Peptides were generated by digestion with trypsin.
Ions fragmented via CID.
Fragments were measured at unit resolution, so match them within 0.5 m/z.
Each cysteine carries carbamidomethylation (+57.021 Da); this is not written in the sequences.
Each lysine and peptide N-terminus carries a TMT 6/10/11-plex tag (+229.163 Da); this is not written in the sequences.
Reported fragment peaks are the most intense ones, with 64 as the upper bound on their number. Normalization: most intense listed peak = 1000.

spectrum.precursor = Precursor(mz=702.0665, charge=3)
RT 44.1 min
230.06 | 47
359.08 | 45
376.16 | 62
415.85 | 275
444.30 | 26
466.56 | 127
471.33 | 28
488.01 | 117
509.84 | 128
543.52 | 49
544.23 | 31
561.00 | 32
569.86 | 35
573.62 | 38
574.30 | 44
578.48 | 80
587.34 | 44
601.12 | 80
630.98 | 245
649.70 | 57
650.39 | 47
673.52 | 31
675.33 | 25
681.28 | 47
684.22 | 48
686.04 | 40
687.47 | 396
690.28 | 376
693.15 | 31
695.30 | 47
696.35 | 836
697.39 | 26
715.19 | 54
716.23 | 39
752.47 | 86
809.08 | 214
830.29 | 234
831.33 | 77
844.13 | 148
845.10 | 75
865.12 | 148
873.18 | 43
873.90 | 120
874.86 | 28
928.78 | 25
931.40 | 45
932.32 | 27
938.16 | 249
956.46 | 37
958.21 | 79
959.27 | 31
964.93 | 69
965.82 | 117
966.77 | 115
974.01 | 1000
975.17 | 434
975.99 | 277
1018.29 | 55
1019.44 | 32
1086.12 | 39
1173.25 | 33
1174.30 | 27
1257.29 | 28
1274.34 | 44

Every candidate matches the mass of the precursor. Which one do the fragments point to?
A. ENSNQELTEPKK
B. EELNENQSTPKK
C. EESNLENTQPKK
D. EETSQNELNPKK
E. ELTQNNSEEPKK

B
How many b and y ions does each candidate match? 11 for A, 23 for B, 13 for C, 10 for D and 9 for E.

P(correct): 99%
Assignments: 376.16: y1+ | 415.85: y3++ | 466.56: y4++ | 488.01: b2+ | 509.84: y5++ | 543.52: b7++ | 573.62: y6++ | 601.12: b3+ | 630.98: y7++ | 695.30: y8++ | 715.19: b4+ | 752.47: y9++ | 809.08: y10++ | 830.29: y3+ | 831.33: y3+ iso1 | 844.13: b5+ | 845.10: b5+ iso1 | 865.12: b11++ | 873.90: y11++ | 931.40: y4+ | 932.32: y4+ iso1 | 958.21: b6+ | 959.27: b6+ iso1 | 1173.25: b8+ | 1174.30: b8+ iso1 | 1274.34: b9+